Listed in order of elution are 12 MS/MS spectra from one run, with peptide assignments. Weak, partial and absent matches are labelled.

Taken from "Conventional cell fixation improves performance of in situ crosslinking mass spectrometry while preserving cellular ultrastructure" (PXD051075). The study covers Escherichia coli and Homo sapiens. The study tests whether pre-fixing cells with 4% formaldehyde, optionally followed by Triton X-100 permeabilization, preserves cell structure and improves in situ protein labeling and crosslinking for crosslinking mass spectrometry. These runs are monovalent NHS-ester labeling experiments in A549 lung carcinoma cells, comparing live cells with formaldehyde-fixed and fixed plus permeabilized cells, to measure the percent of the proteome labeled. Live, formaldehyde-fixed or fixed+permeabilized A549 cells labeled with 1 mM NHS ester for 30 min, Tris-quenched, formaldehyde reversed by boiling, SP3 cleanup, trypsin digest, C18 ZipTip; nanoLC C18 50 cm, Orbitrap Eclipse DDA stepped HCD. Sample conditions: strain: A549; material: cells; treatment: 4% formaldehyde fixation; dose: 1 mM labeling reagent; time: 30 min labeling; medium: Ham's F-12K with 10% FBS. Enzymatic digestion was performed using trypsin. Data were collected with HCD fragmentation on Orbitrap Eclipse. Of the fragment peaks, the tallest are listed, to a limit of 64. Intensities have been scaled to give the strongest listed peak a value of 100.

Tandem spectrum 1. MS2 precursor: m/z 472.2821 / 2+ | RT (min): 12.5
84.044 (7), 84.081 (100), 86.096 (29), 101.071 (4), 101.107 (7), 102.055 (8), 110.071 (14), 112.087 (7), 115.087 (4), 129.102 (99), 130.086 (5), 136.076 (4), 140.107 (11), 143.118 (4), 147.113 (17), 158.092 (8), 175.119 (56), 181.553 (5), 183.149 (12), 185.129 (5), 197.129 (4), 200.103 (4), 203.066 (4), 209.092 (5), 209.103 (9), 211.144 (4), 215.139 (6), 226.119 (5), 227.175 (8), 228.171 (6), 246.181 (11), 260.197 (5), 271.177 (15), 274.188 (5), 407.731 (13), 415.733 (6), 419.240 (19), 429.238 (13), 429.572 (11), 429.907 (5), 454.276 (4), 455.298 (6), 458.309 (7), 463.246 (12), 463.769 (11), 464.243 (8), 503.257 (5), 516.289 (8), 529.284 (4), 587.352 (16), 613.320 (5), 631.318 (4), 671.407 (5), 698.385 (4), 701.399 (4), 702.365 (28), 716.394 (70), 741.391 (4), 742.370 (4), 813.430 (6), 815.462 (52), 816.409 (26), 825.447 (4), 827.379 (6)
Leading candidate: KVEEK[+56.0262]VR
Confidence: high
Chemical formula: C41H74N12O13; Calculated mass: 942.5498 Da; Mass error: -0.2 ppm; Order taken from the database: none
Ions assigned: 175.119 -> y1, 274.188 -> y2, 458.309 -> y3, 587.352 -> y4, 716.394 -> y5, 815.462 -> y6, 228.171 -> b2, 158.092 -> y1-NH3, 698.385 -> y5-H2O, 211.144 -> b2-NH3, 101.107 -> a1, 463.769 -> precursor-NH3++, 84.044 -> immonium E-H2O, 84.081 -> immonium K-NH3, 102.055 -> immonium E, 112.087 -> immonium R-NH3

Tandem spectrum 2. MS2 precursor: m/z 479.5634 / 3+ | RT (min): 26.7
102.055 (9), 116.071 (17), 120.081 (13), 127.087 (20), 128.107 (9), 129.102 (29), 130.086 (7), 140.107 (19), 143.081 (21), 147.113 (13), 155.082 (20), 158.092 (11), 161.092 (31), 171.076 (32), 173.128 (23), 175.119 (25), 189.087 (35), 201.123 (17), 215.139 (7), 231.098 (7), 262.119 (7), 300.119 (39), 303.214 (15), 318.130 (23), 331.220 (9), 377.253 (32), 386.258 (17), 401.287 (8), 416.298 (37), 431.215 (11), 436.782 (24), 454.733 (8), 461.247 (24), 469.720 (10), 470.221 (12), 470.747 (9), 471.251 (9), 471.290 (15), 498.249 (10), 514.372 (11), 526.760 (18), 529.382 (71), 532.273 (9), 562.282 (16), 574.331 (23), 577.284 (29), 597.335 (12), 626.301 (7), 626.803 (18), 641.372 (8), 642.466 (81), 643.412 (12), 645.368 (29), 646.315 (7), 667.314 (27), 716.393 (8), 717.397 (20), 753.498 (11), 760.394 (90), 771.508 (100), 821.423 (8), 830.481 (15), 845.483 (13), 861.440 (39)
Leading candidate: NAEK[+56.0262]YAEEDRR
Confidence: low
Ions assigned: 175.119 -> y1, 331.220 -> y2, 469.720 -> y7++, 626.301 -> y9++, 158.092 -> a2, 102.055 -> immonium E, 470.221 -> y7++ isotope

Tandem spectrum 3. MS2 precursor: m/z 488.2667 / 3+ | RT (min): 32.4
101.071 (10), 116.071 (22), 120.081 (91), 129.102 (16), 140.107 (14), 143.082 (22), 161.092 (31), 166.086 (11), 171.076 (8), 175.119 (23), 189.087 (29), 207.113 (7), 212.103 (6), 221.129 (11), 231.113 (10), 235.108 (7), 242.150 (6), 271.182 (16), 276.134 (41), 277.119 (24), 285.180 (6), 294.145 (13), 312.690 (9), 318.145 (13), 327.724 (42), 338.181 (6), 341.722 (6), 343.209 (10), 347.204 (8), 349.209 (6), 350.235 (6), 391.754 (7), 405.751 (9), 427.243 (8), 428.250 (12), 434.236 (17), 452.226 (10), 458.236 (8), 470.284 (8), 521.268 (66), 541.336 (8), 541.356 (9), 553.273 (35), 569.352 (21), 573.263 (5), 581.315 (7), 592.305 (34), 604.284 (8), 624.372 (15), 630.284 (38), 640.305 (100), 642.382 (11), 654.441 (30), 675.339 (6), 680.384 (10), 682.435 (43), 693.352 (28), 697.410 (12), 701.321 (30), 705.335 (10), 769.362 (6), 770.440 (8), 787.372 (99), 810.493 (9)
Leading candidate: KK[+56.0262]DLTQTASSTAR
Confidence: moderate
Alternative assignments: K[+56.0262]KDLTQTASSTAR (very low)
Ions assigned for the first candidate: 175.119 -> y1, 347.204 -> y3, 434.236 -> y4, 521.268 -> y5, 592.305 -> y6, 693.352 -> y7, 428.250 -> b3, 541.336 -> b4, 642.382 -> b5, 770.440 -> b6, 675.339 -> y7-H2O, 624.372 -> b5-H2O, 312.690 -> b5-H2O++, 427.243 -> b7-H2O++, 101.071 -> immonium Q

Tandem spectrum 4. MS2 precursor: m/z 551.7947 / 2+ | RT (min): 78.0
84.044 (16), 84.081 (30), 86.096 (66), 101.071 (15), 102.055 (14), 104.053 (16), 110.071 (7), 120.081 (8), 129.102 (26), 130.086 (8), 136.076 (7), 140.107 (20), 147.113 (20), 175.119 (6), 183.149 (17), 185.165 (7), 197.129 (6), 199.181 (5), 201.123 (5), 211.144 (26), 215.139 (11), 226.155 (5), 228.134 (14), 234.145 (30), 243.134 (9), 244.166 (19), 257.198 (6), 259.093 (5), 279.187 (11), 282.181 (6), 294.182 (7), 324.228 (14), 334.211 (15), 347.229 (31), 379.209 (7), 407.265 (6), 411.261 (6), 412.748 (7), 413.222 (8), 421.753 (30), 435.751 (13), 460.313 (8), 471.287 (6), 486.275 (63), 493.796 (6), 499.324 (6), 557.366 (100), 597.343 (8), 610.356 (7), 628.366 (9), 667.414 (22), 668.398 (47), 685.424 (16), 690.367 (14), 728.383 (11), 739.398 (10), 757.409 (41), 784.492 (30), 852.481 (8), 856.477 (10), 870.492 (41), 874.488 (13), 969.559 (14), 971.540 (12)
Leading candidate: MPK[+56.0262]MK[+56.0262]MPK
Confidence: high
Chemical formula: C49H87N11O11S3; Calculated mass: 1101.5749 Da; Mass error: -0.0 ppm; Order taken from the database: M4-K5
Ions assigned: 147.113 -> y1, 244.166 -> y2, 690.367 -> y5, 874.488 -> y6, 971.540 -> y7, 486.275 -> y7++, 413.222 -> b3, 728.383 -> b5, 129.102 -> y1-H2O, 130.086 -> y1-NH3, 226.155 -> y2-H2O, 84.081 -> immonium K-NH3, 104.053 -> immonium M

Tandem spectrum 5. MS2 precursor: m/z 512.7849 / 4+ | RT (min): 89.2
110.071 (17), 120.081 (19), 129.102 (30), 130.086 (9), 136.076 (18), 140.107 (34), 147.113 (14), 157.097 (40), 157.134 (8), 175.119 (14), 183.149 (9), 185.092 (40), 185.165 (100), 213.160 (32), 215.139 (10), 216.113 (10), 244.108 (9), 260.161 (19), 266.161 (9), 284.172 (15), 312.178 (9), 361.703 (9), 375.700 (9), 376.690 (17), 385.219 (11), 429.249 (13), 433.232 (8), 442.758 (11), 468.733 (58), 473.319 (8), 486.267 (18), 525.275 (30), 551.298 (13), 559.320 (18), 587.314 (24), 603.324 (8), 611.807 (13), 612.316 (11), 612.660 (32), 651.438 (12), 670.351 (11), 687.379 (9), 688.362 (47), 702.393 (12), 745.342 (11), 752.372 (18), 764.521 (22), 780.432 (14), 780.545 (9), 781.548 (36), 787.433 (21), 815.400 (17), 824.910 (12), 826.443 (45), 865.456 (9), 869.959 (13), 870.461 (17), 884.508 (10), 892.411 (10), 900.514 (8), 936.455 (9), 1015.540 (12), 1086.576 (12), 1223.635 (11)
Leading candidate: VIPSPFK[+56.0262]HADIVTTTTHK
Confidence: high
Chemical formula: C94H150N24O27; Calculated mass: 2047.1102 Da; Mass error: +0.1 ppm; Order taken from the database: V1-I2, P5-K7
Ions assigned: 147.113 -> y1, 284.172 -> y2, 385.219 -> y3, 486.267 -> y4, 587.314 -> y5, 688.362 -> y6, 787.433 -> y7, 900.514 -> y8, 1015.540 -> y9, 1086.576 -> y10, 1223.635 -> y11, 612.316 -> y11++, 826.443 -> y14++, 551.298 -> y14+++, 869.959 -> y15++, 612.660 -> y16+++, 213.160 -> b2, 129.102 -> y1-H2O, 130.086 -> y1-NH3, 266.161 -> y2-H2O, 670.351 -> y6-H2O, 185.165 -> a2, 157.097 -> internal PS-CO, 185.092 -> internal PS, 429.249 -> internal PFK[+56.0262], 752.372 -> internal PFK[+56.0262]HAD, 110.071 -> immonium H, 120.081 -> immonium F, 870.461 -> y15++ isotope

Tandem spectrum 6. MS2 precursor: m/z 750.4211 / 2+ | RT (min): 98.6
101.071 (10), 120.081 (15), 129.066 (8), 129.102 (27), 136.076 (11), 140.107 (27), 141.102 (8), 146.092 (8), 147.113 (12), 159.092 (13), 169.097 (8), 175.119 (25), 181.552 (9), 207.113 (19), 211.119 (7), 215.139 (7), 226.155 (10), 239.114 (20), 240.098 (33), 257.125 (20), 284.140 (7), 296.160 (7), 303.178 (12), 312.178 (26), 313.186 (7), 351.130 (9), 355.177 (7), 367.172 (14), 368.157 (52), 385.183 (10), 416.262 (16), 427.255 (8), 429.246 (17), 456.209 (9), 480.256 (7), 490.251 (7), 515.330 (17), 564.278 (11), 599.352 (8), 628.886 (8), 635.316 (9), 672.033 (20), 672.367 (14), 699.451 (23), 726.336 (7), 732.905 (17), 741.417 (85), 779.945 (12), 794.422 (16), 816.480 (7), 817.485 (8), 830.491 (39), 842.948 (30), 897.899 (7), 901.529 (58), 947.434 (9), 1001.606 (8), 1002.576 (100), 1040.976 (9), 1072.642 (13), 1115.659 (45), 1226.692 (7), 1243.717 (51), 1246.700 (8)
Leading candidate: QQQLTAMK[+56.0262]VIQR
Confidence: low
Alternative assignments: QQQLTAMK[+56.0262]VLQR (low)
Ions assigned for the first candidate: 175.119 -> y1, 303.178 -> y2, 416.262 -> y3, 515.330 -> y4, 699.451 -> y5, 830.491 -> y6, 901.529 -> y7, 1002.576 -> y8, 1115.659 -> y9, 1243.717 -> y10, 257.125 -> b2, 385.183 -> b3, 1226.692 -> y10-NH3, 239.114 -> b2-H2O, 240.098 -> b2-NH3, 367.172 -> b3-H2O, 368.157 -> b3-NH3, 480.256 -> b4-H2O, 101.071 -> a1, 741.417 -> precursor-H2O++, 215.139 -> internal LT

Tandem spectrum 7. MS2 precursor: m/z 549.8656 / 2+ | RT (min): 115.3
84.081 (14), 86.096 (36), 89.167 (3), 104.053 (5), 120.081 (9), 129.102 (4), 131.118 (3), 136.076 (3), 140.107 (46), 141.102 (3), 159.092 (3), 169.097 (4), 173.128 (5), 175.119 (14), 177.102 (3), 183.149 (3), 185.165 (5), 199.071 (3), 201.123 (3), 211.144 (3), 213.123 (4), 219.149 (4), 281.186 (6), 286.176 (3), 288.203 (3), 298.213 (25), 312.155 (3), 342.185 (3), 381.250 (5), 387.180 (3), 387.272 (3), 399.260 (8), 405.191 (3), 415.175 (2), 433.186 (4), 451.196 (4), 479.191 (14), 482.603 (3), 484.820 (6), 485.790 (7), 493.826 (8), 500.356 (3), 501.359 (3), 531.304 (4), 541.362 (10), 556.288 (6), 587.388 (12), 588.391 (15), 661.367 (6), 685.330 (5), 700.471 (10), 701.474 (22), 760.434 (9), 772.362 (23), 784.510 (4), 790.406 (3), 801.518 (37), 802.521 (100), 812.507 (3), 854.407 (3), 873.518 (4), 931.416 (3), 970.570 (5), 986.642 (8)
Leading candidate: LK[+56.0262]TISLVIR
Confidence: high
Chemical formula: C51H95N13O13; Calculated mass: 1097.7172 Da; Mass error: -0.5 ppm; Order taken from the database: L1-K2
Ions assigned: 175.119 -> y1, 288.203 -> y2, 387.272 -> y3, 500.356 -> y4, 587.388 -> y5, 700.471 -> y6, 801.518 -> y7, 298.213 -> b2, 399.260 -> b3, 281.186 -> b2-NH3, 381.250 -> b3-H2O, 86.096 -> immonium L/I

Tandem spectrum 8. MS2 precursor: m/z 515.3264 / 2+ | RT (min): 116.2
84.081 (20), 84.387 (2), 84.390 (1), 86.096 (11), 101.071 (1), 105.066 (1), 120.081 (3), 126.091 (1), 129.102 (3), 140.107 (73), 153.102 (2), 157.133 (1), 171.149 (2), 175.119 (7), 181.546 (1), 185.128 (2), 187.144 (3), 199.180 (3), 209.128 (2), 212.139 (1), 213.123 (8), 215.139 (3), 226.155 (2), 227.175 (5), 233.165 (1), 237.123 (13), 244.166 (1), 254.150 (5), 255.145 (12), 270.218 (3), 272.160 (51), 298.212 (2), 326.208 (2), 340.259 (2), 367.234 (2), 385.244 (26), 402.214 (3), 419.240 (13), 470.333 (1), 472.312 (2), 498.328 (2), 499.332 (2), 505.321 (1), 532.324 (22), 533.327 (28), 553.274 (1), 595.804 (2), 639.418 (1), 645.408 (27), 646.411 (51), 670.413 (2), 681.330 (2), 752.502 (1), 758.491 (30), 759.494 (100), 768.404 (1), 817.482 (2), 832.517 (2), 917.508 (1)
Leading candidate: SK[+56.0262]LILFPR
Confidence: high
Chemical formula: C50H84N12O11; Calculated mass: 1028.6383 Da; Mass error: -0.0 ppm; Order taken from the database: S1-K2, F6-P7
Ions assigned: 175.119 -> y1, 419.240 -> y3, 532.324 -> y4, 645.408 -> y5, 272.160 -> b2, 385.244 -> b3, 498.328 -> b4, 255.145 -> y2-NH3, 402.214 -> y3-NH3, 254.150 -> b2-H2O, 367.234 -> b3-H2O, 244.166 -> a2, 470.333 -> a4, 340.259 -> internal LIL, 86.096 -> immonium L/I, 120.081 -> immonium F

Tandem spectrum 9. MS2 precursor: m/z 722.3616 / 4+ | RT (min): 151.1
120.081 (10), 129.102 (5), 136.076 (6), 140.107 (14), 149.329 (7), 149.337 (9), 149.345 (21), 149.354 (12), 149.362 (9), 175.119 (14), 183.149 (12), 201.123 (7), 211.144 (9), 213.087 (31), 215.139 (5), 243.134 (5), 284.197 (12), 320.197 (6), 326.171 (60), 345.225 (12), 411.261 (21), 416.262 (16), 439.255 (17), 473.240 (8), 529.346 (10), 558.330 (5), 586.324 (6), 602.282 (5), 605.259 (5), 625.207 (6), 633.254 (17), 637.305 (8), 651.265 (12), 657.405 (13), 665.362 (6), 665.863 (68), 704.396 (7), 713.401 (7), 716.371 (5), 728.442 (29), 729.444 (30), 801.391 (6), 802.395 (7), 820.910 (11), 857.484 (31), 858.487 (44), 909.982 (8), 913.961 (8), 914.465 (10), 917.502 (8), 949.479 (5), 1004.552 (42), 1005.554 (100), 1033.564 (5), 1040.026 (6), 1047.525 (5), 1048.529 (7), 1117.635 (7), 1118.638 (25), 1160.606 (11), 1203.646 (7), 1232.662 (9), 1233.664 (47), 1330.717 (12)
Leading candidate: unknown

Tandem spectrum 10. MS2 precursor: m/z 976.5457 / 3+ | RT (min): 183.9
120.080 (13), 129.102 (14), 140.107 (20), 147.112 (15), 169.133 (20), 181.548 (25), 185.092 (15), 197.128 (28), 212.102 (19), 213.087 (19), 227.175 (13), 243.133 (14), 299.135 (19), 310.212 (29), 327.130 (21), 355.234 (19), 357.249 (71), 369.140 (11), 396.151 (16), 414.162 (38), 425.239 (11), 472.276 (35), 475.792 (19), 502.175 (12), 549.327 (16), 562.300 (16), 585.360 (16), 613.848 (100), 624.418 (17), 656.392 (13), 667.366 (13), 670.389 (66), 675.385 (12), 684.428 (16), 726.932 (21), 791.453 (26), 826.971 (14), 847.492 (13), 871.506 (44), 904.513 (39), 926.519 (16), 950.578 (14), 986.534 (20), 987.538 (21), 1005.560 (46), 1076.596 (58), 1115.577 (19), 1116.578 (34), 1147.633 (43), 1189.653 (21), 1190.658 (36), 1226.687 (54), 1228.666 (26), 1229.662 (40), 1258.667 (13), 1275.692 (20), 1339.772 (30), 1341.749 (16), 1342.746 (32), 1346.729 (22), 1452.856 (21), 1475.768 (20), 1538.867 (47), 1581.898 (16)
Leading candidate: [+56.0262]-KGIIRPGTAFELLEAQAATGYVIDPIK
Confidence: low
Alternative assignments: K[+56.0262]GIIRPGTAFELLEAQAATGYVIDPIK (very low)
Ions assigned for the first candidate: 147.112 -> y1, 357.249 -> y3, 472.276 -> y4, 585.360 -> y5, 684.428 -> y6, 847.492 -> y7, 904.513 -> y8, 1005.560 -> y9, 1076.596 -> y10, 1147.633 -> y11, 1275.692 -> y12, 1346.729 -> y13, 1475.768 -> y14, 355.234 -> b3, 624.418 -> b5, 950.578 -> b9, 475.792 -> b9++, 549.327 -> b10++, 1226.687 -> b11, 613.848 -> b11++, 1339.772 -> b12, 670.389 -> b12++, 1452.856 -> b13, 726.932 -> b13++, 1581.898 -> b14, 791.453 -> b14++, 826.971 -> b15++, 926.519 -> b17++, 129.102 -> y1-H2O, 1258.667 -> y12-NH3, 185.092 -> internal DP-CO, 213.087 -> internal DP, 227.175 -> internal II, 243.133 -> internal EL, 425.239 -> internal VIDP, 120.080 -> immonium F

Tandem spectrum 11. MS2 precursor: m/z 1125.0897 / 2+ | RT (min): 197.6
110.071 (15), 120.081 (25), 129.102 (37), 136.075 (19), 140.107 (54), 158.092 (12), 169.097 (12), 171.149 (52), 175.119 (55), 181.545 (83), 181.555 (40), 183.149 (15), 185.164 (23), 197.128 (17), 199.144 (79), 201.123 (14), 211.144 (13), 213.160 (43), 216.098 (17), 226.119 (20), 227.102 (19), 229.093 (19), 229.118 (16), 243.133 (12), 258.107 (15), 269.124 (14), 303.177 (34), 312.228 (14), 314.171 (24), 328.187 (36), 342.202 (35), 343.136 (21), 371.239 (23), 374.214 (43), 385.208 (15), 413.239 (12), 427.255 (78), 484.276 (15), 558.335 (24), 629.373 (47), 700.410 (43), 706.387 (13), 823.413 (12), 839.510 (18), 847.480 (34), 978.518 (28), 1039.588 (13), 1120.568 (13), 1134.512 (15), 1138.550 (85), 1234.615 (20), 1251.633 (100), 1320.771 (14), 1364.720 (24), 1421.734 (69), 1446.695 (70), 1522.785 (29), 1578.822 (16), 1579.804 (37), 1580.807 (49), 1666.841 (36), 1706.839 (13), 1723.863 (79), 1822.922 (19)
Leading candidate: VVLDVGSGTGILC[+57.0215]MFAAK[+56.0262]AGAR
Confidence: high
Chemical formula: C98H165N27O29S2; Calculated mass: 2248.1708 Da; Mass error: -2.6 ppm; Order taken from the database: G20-A21
Ions assigned: 175.119 -> y1, 303.177 -> y3, 374.214 -> y4, 558.335 -> y5, 629.373 -> y6, 700.410 -> y7, 847.480 -> y8, 978.518 -> y9, 1138.550 -> y10, 1251.633 -> y11, 1364.720 -> y12, 1421.734 -> y13, 1522.785 -> y14, 1579.804 -> y15, 1666.841 -> y16, 1723.863 -> y17, 1822.922 -> y18, 199.144 -> b2, 312.228 -> b3, 427.255 -> b4, 158.092 -> y1-NH3, 1234.615 -> y11-NH3, 1706.839 -> y17-NH3, 171.149 -> a2, 185.164 -> internal VL-CO, 201.123 -> internal LD-CO, 213.160 -> internal VL, 216.098 -> internal GTG, 229.118 -> internal LD, 328.187 -> internal VLD, 385.208 -> internal LDVG, 120.081 -> immonium F, 1580.807 -> y15 isotope

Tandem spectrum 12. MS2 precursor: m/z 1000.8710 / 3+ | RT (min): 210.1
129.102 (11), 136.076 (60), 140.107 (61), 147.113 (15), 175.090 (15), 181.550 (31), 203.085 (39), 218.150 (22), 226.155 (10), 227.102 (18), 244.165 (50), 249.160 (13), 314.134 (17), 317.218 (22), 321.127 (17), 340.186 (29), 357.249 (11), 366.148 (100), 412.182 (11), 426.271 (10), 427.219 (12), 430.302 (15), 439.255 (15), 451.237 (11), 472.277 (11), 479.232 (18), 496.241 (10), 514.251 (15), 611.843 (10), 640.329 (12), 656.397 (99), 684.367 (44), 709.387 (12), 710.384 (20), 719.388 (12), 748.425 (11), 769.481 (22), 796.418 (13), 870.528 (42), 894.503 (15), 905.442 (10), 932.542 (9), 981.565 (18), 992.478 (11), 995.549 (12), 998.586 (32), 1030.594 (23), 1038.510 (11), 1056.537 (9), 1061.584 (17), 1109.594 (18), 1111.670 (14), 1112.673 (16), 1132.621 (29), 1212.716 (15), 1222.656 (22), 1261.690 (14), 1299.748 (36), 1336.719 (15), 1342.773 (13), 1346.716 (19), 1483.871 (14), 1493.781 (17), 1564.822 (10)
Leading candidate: AMYLPDTLSPADQLK[+57.0215]STLQTLPEIVAK
Confidence: low
Alternative assignments: AMYLPDTLSPAD[+57.0215]QLKSTLQTLPEIVAK (very low)
Ions assigned for the first candidate: 147.113 -> y1, 218.150 -> y2, 317.218 -> y3, 430.302 -> y4, 656.397 -> y6, 769.481 -> y7, 870.528 -> y8, 998.586 -> y9, 1111.670 -> y10, 1212.716 -> y11, 1299.748 -> y12, 1261.690 -> y23++, 203.085 -> b2, 366.148 -> b3, 479.232 -> b4, 905.442 -> b8, 992.478 -> b9, 129.102 -> y1-H2O, 981.565 -> y9-NH3, 175.090 -> a2, 451.237 -> a4, 227.102 -> internal PE, 314.134 -> internal PDT, 340.186 -> internal LPE, 412.182 -> internal PADQ, 427.219 -> internal LPDT, 439.255 -> internal PEIV, 514.251 -> internal PDTLS, 710.384 -> internal PADQLK[+57.0215], 136.076 -> immonium Y, 1112.673 -> y10 isotope